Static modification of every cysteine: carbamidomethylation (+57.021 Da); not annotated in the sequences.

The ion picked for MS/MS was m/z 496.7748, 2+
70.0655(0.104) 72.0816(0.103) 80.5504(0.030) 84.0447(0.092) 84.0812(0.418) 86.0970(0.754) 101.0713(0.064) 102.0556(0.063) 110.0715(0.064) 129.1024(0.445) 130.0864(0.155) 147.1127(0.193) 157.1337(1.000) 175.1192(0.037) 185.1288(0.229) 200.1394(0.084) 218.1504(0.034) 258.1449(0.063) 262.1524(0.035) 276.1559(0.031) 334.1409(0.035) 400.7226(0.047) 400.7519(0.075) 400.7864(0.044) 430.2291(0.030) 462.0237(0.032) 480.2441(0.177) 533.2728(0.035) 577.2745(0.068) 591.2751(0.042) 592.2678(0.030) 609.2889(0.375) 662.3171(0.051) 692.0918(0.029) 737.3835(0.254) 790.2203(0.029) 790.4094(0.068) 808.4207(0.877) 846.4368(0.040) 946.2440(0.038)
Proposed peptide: AIAKEGFEK, probability 99%
Modified residues: none | Mass error: +1.2 ppm | Matched intensity: 85% | Cleavages seen: 6 of 8 | Neutral mass: 991.535 Da
What each peak is:
| m/z | ion |
|---|---|
| 84.04 | imm. E-H2O |
| 84.08 | imm. K-NH3 |
| 86.10 | imm. L/I |
| 102.06 | imm. E |
| 129.10 | y1-H2O+ |
| 130.09 | y1-NH3+ |
| 147.11 | y1+ |
| 157.13 | a2+ |
| 185.13 | b2+ |
| 200.14 | internal-AK |
| 258.14 | y2-H2O+ |
| 276.16 | y2+ |
| 334.14 | internal-EGF |
| 480.24 | y4+ |
| 591.28 | y5-H2O+ |
| 592.27 | y5-NH3+ |
| 609.29 | y5+ |
| 737.38 | y6+ |
| 790.41 | y7-H2O+ |
| 808.42 | y7+ |
| 846.44 | b8+ |

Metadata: The sample material stems from Schistosoma mansoni. Recorded for this sample: material: esophageal fragment; time: adult, 45 days after mouse infection. Proteins were cut into peptides with trypsin.